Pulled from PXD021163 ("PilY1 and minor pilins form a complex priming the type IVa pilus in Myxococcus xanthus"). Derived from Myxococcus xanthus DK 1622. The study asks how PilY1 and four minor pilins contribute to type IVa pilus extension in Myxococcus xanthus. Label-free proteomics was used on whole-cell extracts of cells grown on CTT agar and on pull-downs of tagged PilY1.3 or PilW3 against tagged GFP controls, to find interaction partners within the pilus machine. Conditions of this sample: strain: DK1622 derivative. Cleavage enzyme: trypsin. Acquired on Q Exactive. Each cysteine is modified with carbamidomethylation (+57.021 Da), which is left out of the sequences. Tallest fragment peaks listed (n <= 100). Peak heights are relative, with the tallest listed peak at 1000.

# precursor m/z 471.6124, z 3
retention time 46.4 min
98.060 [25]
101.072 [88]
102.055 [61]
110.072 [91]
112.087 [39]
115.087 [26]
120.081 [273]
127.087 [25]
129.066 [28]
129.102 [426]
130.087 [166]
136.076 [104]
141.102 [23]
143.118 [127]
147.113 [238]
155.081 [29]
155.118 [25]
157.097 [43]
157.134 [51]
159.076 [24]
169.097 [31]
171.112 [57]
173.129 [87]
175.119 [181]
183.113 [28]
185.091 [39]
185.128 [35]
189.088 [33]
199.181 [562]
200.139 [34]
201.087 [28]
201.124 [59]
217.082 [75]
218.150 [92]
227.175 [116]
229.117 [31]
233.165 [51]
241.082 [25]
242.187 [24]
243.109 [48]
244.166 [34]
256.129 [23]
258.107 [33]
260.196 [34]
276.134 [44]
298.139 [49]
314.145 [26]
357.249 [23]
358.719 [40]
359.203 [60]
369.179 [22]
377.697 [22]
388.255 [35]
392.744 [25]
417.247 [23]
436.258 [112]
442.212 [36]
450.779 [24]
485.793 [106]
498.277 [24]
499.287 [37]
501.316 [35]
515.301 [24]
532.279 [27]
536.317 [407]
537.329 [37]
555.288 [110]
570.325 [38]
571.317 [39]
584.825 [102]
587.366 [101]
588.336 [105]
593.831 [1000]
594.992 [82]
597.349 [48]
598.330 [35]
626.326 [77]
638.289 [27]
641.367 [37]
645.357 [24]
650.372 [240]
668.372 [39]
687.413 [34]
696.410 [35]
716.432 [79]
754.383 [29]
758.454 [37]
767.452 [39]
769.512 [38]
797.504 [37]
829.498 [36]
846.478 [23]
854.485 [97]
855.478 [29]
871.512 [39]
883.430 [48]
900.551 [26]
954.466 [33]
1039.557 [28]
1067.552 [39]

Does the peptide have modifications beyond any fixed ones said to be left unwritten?
None.

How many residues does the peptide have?
Residue count: 13.

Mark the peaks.
175.12	y(1)
359.20	y(3)
515.30	y(4)
392.74	y(7)^2
871.51	y(8)
436.26	y(8)^2
485.79	y(9)^2
536.32	y(10)^2
593.83	y(11)^2
650.37	y(12)^2
227.18	b(2)
498.28	y(4)-NH3
597.35	y(5)-NH3
696.41	y(6)-NH3
767.45	y(7)-NH3
854.49	y(8)-NH3
584.83	y(11)-H2O^2
641.37	y(12)-H2O^2
199.18	a(2)
143.12	int(AV-CO)
157.10	int(PS-CO)
159.08	int(SA)
171.11	int(AV)
173.13	int(TV-CO)
183.11	int(TV-H2O)
185.09	int(PS)
189.09	int(DT-CO)
201.12	int(TV)
217.08	int(DT)
229.12	int(LD)
112.09	immonium R-NH3

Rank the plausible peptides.
LLDTVSAVVRPSR
Assignment confidence: 99%
Competing matches: -

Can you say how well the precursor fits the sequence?
A theoretical m/z of 471.6122 puts the error at +0.5 ppm.

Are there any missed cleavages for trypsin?
Missed sites: 0.

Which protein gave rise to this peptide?
histidine kinase (MXAN_3290, Q1D784), residues 512 to 524.

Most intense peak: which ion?
Peak at m/z 593.831, assigned y(11)^2: the last 11 residues (DTVSAVVRPSR), charge 2+.